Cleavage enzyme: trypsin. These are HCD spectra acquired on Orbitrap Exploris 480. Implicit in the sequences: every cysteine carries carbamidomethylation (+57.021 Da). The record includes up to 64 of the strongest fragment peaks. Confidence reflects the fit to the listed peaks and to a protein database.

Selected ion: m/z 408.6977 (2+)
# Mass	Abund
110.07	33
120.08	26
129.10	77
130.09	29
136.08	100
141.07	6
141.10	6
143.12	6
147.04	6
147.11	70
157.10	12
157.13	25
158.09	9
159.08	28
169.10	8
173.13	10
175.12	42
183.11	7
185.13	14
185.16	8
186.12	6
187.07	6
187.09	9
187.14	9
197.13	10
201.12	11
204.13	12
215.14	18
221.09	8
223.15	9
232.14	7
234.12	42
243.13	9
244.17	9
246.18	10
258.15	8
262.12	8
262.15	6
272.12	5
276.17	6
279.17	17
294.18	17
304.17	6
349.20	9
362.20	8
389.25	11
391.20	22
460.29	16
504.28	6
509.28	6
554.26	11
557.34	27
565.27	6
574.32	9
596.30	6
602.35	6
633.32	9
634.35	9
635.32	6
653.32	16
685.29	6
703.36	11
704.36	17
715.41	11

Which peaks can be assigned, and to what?
y1 +K 147.11, y2 +G 204.13, y4 +GT 362.20, y6 +SF 596.30, y7 +G 653.32, b2 +YG 221.09, y1-H2O 129.10, y1-NH3 130.09, y2-H2O 186.12, y7-H2O 635.32, imm. F 120.08, imm. Y 136.08

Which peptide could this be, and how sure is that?
YGSFGTGK
Confidence: 99%